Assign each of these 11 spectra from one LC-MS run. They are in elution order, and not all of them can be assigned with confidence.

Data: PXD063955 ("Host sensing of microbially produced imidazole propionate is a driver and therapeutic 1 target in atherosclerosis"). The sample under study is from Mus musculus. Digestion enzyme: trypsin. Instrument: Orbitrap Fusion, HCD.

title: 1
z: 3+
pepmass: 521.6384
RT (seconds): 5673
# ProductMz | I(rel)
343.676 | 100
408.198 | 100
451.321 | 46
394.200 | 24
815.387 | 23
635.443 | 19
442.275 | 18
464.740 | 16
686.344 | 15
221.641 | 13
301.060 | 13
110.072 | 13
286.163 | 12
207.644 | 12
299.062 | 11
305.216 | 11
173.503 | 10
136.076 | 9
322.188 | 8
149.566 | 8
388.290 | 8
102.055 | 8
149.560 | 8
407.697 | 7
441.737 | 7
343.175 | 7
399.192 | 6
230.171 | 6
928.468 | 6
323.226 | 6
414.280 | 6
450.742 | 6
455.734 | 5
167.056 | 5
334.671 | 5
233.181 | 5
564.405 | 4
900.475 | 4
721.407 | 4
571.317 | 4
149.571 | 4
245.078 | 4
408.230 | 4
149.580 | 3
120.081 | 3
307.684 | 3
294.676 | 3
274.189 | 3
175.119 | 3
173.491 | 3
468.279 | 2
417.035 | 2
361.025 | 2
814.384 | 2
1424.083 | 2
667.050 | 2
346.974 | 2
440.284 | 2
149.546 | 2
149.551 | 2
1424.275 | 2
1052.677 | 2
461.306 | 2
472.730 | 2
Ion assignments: y1 +K(+304.21) at 451.32, y3 +LA at 635.44, b1 +(+304.21)-H at 442.28, b1²⁺ at 221.64, b2 +E at 571.32, b2²⁺ at 286.16, b3 +D at 686.34, b3²⁺ at 343.68, b4 +E at 815.39, b4²⁺ at 408.20, b5 +L at 928.47, b5²⁺ at 464.74, b3-H2O²⁺ at 334.67, b4-H2O²⁺ at 399.19, b5-H2O²⁺ at 455.73, a1 at 414.28, a5 at 900.48, int(ED) at 245.08, imm(E) at 102.06, imm(H) at 110.07, tag ion at 305.22
Putative IDs:
#1 (+304.21)-HEDELLAK(+304.21)	almost certain
Mass error: -1.7 ppm
Backbone bonds with an ion: 6 of 7
Source protein: Myosin-9 (Myh9, Q8VDD5)

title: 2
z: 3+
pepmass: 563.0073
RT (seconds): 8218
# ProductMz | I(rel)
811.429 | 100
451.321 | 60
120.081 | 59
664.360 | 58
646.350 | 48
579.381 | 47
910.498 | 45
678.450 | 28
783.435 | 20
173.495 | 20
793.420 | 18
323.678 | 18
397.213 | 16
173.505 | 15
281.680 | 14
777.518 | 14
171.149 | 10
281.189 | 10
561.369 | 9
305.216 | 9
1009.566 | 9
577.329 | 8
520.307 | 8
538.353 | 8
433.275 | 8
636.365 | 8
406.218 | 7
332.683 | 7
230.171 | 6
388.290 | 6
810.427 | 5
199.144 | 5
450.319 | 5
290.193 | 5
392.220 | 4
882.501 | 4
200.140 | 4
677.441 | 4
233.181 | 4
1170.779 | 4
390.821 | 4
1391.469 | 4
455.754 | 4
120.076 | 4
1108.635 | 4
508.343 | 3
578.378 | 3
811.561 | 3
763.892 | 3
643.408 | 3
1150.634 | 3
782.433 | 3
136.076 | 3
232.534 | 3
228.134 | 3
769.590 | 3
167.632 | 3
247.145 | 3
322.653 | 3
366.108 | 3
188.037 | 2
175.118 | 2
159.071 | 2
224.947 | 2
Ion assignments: y1 +K(+304.21) at 451.32, y2 +Q at 579.38, y2²⁺ at 290.19, y3 +V at 678.45, y4 +V at 777.52, b2 +(+304.21)-GA at 433.28, b3 +S at 520.31, b4 +G at 577.33, b5 +S at 664.36, b6 +F at 811.43, b7 +V at 910.50, b8 +V at 1009.57, b9 +V at 1108.64, y2-H2O at 561.37, y2-NH3²⁺ at 281.68, b5-H2O at 646.35, b6-H2O at 793.42, a5 at 636.37, a6 at 783.44, a7 at 882.50, int(VV-CO) at 171.15, int(VV) at 199.14, int(VQ-CO) at 200.14, int(VQ) at 228.13, int(FV) at 247.15, imm(F) at 120.08, tag ion at 305.22
Putative IDs:
#1 (+304.21)-GASGSFVVVQK(+304.21)	almost certain
Mass error: +2.3 ppm
Backbone bonds with an ion: 9 of 10
Source protein: Heterochromatin protein 1-binding protein 3 (Hp1bp3, Q3TEA8)

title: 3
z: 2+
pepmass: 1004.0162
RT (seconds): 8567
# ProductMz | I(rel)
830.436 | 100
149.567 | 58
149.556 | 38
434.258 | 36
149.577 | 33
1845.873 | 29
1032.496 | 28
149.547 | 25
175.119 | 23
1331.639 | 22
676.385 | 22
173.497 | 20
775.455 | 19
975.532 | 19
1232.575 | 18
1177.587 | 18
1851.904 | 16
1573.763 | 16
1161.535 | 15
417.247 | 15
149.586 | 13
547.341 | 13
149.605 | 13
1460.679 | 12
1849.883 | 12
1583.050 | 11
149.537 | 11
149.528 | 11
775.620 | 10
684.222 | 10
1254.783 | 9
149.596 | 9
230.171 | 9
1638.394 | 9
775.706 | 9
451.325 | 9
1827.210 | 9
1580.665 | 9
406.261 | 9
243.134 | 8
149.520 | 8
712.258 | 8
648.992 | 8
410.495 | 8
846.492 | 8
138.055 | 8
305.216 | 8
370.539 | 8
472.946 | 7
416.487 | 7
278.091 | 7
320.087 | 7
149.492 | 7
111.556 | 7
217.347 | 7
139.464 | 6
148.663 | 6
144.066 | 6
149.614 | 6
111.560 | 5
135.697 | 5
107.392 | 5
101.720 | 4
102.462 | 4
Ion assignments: y1 +R at 175.12, y3 +LE at 417.25, y7 at 830.44, y9 +SD at 1032.50, y10 +E at 1161.54, y11 +A at 1232.58, y12 +V at 1331.64, y13 +E at 1460.68, y14 +L at 1573.76, b1 +(+304.21)-E at 434.26, b2 +L at 547.34, b3 +E at 676.39, b4 +V at 775.46, b5 +A at 846.49, b6 +E at 975.53, b8 +SD at 1177.59, a1 at 406.26, int(LE) at 243.13, tag ion at 305.22
Putative IDs:
#1 (+304.21)-ELEVAESDGQVELER	almost certain
Mass error: +2.5 ppm
Backbone bonds with an ion: 9 of 14
Source protein: Hsp90 co-chaperone Cdc37 (Cdc37, Q61081)

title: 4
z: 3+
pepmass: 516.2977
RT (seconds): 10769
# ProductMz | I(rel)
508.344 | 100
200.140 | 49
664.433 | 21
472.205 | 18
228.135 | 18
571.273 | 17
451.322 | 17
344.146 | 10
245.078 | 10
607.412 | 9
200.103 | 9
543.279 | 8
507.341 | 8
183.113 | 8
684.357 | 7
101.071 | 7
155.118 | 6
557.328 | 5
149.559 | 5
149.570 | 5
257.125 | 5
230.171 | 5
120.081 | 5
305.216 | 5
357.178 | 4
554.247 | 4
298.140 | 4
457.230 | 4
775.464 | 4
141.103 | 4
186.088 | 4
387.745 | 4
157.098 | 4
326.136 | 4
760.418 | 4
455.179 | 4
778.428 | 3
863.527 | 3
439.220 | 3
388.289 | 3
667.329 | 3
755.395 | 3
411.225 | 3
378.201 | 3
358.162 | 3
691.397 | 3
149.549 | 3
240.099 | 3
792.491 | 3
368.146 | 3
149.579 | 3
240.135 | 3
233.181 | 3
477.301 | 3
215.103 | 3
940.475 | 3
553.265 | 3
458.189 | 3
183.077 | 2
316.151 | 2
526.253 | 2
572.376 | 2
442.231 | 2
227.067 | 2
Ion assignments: y1 +K(+304.21) at 451.32, y2 +R at 607.41, y3 +G at 664.43, y4 +Q at 792.49, y5 +A at 863.53, b7 at 755.40, b8²⁺ +Q at 442.23, b9 +G at 940.48, y4-NH3 at 775.46, imm(Q) at 101.07, tag ion at 305.22
Putative IDs:
#1 (+42.01)-AGTQQRAQGRK(+304.21)	about even

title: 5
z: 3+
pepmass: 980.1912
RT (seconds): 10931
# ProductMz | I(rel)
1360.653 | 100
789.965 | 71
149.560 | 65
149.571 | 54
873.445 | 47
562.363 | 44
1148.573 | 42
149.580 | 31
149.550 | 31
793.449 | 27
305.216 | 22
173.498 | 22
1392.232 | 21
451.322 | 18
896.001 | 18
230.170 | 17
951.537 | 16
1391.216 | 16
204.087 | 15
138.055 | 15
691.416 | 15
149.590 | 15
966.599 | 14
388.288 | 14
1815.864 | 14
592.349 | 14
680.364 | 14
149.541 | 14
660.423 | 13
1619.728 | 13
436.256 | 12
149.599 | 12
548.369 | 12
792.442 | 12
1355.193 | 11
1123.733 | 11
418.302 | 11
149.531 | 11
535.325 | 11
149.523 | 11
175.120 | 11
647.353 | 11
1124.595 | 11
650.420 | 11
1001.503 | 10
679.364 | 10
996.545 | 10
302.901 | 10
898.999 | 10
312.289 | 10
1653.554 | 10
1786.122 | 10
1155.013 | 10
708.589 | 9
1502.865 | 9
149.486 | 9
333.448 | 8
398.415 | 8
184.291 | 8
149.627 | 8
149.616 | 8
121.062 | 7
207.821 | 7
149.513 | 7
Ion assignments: y1 +R at 175.12, y7 at 647.35, y9 +PE at 873.45, y10 +Q at 1001.50, y11 +F at 1148.57, y13 +PD at 1360.65, y16 +GSD at 1619.73, y18 +PV at 1815.86, y19²⁺ +K(+304.21) at 1124.60, b1 +(+304.21)-M at 436.26, b2 +V at 535.33, b3 +G at 592.35, b4 +V at 691.42, b5²⁺ +K(+304.21) at 562.36, b7²⁺ +PV at 660.42, b10²⁺ +GSD at 789.97, b12²⁺ +PD at 896.00, tag ion at 305.22
Putative IDs:
#1 (+304.21)-MVGVK(+304.21)PVGSDPDFQPELSGAGSR	almost certain
Mass error: +0.1 ppm
Backbone bonds with an ion: 12 of 22
Source protein: Thioredoxin-like protein 1 (Txnl1, Q8CDN6)

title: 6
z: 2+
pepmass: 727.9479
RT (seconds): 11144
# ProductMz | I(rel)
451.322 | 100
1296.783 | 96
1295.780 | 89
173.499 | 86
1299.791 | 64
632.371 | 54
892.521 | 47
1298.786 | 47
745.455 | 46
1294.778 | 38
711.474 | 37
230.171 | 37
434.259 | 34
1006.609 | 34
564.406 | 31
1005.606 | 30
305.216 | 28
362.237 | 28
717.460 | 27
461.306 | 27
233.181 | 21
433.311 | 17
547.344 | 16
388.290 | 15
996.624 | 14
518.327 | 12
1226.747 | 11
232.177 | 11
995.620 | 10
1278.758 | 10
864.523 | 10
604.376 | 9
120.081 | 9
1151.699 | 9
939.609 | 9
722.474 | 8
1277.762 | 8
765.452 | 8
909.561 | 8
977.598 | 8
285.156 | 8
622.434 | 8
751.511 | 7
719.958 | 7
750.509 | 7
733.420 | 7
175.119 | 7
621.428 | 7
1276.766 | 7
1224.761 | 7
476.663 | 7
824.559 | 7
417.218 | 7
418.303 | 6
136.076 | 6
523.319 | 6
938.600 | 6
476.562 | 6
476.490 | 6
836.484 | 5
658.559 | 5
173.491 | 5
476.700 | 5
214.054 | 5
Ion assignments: y1 +K(+304.21) at 451.32, y2 +L at 564.41, y3 +G at 621.43, y4 +T at 722.47, b1 +(+304.21)-E at 434.26, b2 +I at 547.34, b3 +W at 733.42, y1-H2O at 433.31, tag ion at 305.22
Putative IDs:
#1 (+304.21)-EIWTGLK(+304.21)	highly likely
Mass error: +1.5 ppm
Backbone bonds with an ion: 6 of 6

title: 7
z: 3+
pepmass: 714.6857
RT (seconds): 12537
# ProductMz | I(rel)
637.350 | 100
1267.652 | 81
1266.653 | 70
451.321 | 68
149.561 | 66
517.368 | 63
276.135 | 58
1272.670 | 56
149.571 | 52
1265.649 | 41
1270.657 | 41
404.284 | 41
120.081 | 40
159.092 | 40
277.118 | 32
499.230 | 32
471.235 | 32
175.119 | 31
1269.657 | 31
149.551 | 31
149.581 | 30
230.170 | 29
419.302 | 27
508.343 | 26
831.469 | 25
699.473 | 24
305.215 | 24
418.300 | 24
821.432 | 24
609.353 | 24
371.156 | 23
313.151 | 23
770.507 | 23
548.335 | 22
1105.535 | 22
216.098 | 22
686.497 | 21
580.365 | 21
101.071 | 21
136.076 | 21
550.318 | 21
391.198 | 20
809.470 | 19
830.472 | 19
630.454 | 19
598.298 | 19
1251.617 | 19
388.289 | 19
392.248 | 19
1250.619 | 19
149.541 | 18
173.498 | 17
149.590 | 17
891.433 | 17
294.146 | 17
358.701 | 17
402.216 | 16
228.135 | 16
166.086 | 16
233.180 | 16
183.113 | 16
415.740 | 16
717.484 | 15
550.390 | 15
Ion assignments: y1 +F at 166.09, y2 +Q at 294.15, y8 at 891.43, b1 +(+304.21)-S at 392.25, b3 +TG at 550.32, b4 +S at 637.35, b6 +PS at 821.43, b10 at 1251.62, y2-H2O at 276.14, y2-NH3 at 277.12, a4 at 609.35, imm(Q) at 101.07, imm(F) at 120.08, imm(W) at 159.09, tag ion at 305.22
Putative IDs:
#1 (+304.21)-STGSPSSQSQPGTGWVQF	highly likely
Mass error: +0.1 ppm
Backbone bonds with an ion: 7 of 17
Source protein: Adaptin ear-binding coat-associated protein 2 (Necap2, Q9D1J1)

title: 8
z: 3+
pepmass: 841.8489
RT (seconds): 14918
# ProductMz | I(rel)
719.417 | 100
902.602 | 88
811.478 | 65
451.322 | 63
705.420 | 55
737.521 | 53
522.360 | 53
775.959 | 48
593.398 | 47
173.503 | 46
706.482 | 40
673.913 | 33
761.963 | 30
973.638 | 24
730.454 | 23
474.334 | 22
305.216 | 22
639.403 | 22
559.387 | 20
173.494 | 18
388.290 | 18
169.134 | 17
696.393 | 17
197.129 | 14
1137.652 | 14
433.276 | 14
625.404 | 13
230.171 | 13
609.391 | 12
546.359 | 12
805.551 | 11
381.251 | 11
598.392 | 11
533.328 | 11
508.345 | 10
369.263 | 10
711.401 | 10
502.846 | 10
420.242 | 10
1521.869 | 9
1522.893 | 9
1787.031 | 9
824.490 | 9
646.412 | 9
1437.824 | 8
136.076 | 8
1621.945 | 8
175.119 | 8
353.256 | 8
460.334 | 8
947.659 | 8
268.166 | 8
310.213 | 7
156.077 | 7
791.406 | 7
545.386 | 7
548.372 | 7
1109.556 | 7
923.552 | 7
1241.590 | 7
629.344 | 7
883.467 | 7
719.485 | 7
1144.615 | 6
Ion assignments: y1 +K(+304.21) at 451.32, y2 +A at 522.36, y3 +A at 593.40, y4 +L at 706.48, y5 +V at 805.55, y6 +P at 902.60, y7 +A at 973.64, y14 at 1787.03, b1 +(+304.21)-K(+304.21) at 737.52, b1²⁺ at 369.26, b3 +PI at 947.66, b3²⁺ at 474.33, b4²⁺ +G at 502.85, b5²⁺ +L at 559.39, b6²⁺ +C(+57.02) at 639.40, b7 +C(+57.02) at 1437.82, b7²⁺ at 719.42, b8²⁺ +I at 775.96, b9 +A at 1621.95, b9²⁺ at 811.48, int(PV-CO) at 169.13, int(PV) at 197.13, int(PIG) at 268.17, int(PVL) at 310.21, int(PIGL) at 381.25, tag ion at 305.22
Putative IDs:
#1 (+304.21)-K(+304.21)PIGLC(+57.02)C(+57.02)IAPVLAAK(+304.21)	almost certain
Mass error: -0.5 ppm
Backbone bonds with an ion: 13 of 14
Source protein: Glutamine amidotransferase-like class 1 domain-containing protein 3, mitochondrial (Gatd3, Q9D172)

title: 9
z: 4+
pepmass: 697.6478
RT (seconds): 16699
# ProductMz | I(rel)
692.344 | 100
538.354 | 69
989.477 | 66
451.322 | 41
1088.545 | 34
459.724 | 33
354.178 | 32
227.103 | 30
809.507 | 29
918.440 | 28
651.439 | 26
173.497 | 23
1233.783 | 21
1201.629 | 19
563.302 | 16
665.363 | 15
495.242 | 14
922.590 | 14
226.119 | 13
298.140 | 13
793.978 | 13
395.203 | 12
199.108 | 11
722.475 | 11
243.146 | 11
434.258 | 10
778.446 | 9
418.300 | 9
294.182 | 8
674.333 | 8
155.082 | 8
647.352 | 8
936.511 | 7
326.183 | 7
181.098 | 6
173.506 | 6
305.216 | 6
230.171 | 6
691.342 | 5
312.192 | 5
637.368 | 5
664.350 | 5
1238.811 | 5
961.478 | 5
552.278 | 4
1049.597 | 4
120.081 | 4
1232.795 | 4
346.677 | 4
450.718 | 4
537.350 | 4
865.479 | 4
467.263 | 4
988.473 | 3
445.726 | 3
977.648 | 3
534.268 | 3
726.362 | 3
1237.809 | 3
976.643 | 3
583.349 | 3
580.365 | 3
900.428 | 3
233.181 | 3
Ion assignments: y1 +K(+304.21) at 451.32, y2 +S at 538.35, y3 +I at 651.44, y4 +A at 722.48, y5 +S at 809.51, y6 +I at 922.59, y9 +PTL at 1233.78, y13²⁺ at 793.98, b1 +(+304.21)-E at 434.26, b2 +E at 563.30, b3 +E at 692.34, b5 +PE at 918.44, b6 +A at 989.48, b7 +V at 1088.55, b8 +L at 1201.63, b3-H2O at 674.33, b5-H2O at 900.43, a3 at 664.35, a6 at 961.48, int(PG) at 155.08, int(PT-H2O) at 181.10, int(PT) at 199.11, int(QP) at 226.12, int(EP) at 227.10, int(PTL-H2O) at 294.18, int(PEA) at 298.14, int(PTL) at 312.19, int(PGAQ) at 354.18, int(PGAQPT) at 552.28, int(PTLISA) at 583.35, tag ion at 305.22
Putative IDs:
#1 (+304.21)-EEEPEAVLPGAQPTLISAISK(+304.21)	almost certain
Mass error: +2.1 ppm
Backbone bonds with an ion: 14 of 20
Source protein: Fatty acid synthase (Fasn, P19096)

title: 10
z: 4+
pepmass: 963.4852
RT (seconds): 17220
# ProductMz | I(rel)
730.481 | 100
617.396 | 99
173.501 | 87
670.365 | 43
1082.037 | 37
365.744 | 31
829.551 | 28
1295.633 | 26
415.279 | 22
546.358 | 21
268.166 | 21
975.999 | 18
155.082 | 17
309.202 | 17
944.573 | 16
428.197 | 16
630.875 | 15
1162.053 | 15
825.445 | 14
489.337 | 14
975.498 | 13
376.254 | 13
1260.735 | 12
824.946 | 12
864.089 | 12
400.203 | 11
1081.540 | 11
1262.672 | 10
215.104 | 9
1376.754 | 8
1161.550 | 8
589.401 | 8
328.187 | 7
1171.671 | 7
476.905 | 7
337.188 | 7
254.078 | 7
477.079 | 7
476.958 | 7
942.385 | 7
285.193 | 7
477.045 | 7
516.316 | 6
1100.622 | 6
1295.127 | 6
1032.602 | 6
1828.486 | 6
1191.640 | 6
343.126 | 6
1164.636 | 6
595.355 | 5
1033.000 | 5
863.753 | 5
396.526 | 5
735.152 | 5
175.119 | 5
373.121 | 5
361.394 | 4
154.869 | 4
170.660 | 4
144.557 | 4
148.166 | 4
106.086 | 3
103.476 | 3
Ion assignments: y1 +R at 175.12, y6 at 670.37, y8²⁺ +SK(+304.21) at 595.36, y9 +A at 1260.74, y9²⁺ at 630.88, y12²⁺ +SWD at 824.95, y14²⁺ +WD at 975.50, y15²⁺ +D at 1033.00, y16²⁺ +P at 1081.54, y17²⁺ +C(+57.02) at 1161.55, y20²⁺ +PGL at 1295.13, y20³⁺ at 863.75, b1 +(+304.21)-A at 376.25, b2 +L at 489.34, b3 +G at 546.36, b4 +A at 617.40, b5 +L at 730.48, b6 +V at 829.55, b7 +D at 944.57, b9 +SC(+57.02) at 1191.64, b10 +A at 1262.67, y8-H2O at 1171.67, a4 at 589.40, int(PG) at 155.08, int(VD) at 215.10, int(PGL) at 268.17, int(LVD) at 328.19, int(C(+57.02)PD) at 373.12, int(PGLC(+57.02)) at 428.20, y12²⁺ 13C at 825.45, y20³⁺ 13C at 864.09, y14²⁺ 13C at 976.00, y17²⁺ 13C at 1162.05
Putative IDs:
#1 (+304.21)-ALGALVDSC(+57.02)APGLC(+57.02)PDWDSWDASK(+304.21)PVNNAR	almost certain
Mass error: +1.4 ppm
Backbone bonds with an ion: 18 of 29
Source protein: Filamin-A (Flna, Q8BTM8)

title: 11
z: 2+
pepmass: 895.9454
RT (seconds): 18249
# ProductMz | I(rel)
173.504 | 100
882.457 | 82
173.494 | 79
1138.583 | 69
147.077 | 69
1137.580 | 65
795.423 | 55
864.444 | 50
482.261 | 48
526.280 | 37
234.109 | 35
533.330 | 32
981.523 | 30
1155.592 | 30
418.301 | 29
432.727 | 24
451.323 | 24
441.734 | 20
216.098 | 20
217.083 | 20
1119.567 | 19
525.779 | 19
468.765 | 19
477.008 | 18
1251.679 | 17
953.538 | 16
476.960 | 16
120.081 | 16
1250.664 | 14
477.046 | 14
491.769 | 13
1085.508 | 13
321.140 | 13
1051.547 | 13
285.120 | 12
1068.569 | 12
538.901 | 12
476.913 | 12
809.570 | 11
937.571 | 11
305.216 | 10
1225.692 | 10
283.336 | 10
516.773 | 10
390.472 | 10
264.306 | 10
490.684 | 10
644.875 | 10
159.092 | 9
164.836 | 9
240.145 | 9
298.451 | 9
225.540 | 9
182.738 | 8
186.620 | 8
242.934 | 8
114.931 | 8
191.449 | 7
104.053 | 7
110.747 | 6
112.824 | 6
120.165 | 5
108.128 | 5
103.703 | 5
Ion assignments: y1 +Q at 147.08, y2 +S at 234.11, y3 +S at 321.14, b1 +(+304.21)-I at 418.30, b2 +D at 533.33, b4 +FD at 795.42, b5 +S at 882.46, b6 +V at 981.52, b8 +SS at 1155.59, y2-H2O at 216.10, y2-NH3 at 217.08, b5-H2O at 864.44, b8-H2O at 1137.58, b9-H2O at 1250.66, imm(M) at 104.05, imm(F) at 120.08, tag ion at 305.22, b8-H2O 13C at 1138.58
Putative IDs:
#1 (+304.21)-IDFDSVSSIMASSQ	almost certain
Mass error: +1.9 ppm
Backbone bonds with an ion: 9 of 13
Source protein: Eukaryotic translation initiation factor 3 subunit K (Eif3k, Q9DBZ5)